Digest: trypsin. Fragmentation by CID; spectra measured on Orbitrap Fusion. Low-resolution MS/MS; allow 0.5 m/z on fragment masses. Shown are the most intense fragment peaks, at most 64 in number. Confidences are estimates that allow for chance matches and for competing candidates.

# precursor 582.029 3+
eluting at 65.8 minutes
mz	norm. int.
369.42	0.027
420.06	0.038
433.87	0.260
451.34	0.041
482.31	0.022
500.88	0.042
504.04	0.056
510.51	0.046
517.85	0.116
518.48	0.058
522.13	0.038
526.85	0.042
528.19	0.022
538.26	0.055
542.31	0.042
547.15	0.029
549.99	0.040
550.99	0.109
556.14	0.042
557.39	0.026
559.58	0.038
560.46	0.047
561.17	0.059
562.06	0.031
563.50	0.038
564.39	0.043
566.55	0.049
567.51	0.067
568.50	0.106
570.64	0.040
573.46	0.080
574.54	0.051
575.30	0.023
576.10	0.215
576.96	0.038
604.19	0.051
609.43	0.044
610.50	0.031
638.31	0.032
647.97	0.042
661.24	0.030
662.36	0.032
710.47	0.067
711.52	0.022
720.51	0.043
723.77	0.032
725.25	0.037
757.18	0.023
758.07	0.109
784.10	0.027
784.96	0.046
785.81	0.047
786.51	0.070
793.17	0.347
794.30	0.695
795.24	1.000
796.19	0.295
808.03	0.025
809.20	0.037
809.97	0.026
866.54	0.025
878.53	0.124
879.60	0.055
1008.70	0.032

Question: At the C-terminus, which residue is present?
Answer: Lysine, K.

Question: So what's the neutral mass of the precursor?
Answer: The expression (m/z − 1.00728) × 3 evaluates to 1743.065 Da.

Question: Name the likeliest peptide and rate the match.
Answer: (+304.21)-K(+304.21)EPATASK(+304.21)
Confidence in the match: 99%

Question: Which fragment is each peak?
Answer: b2(2+) at 433.87, precursor-H2O(3+) at 576.10, y6 at 878.53, b4(2+) at 517.85, b5(2+) at 568.50, y4 at 710.47, y6 M+1 at 879.60, y3 at 609.43, y1 at 451.34, b2 at 866.54, y4 M+1 at 711.52

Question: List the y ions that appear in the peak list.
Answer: y1, y3, y4 and y6.

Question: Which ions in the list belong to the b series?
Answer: b2, b4 and b5.

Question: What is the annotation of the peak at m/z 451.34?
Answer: The peak at m/z 451.34 is y1: the last residue (K), charge 1+.

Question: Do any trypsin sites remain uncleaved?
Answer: missed=1; after K1.